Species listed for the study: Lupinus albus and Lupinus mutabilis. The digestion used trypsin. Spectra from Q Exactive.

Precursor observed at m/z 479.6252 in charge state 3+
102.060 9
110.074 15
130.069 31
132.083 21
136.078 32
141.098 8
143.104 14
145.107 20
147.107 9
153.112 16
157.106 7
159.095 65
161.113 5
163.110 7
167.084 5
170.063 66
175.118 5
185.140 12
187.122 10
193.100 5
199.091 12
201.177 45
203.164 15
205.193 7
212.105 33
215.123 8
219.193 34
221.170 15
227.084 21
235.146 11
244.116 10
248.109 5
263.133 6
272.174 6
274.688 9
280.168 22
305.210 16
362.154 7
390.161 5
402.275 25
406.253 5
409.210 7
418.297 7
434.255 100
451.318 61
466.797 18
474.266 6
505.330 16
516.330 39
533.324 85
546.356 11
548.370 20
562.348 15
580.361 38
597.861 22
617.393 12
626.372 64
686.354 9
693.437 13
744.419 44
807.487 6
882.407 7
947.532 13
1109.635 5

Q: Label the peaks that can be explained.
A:
- y(1), 451.318
- y(2), 580.361
- y(4), 807.487
- b(1), 434.255
- b(2), 533.324
- b(4), 744.419
- y(2)-H2O, 562.348
- a(2), 505.330
- tag ion, 305.210

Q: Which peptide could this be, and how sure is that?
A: [+304.2054]-EVPNIEK[+304.2054], probability 0.99

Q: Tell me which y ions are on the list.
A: y1, y2 and y4.

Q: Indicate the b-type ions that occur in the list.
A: b1, b2 and b4.

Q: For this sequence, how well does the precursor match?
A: theoretical_mz=479.6238; error=+2.9 ppm.

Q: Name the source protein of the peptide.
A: Clathrin light chain (Lalb_Chr03g0029351, A0A6A5PJ68, Lupinus albus), residues 211 to 217 (shared; other genes: 14).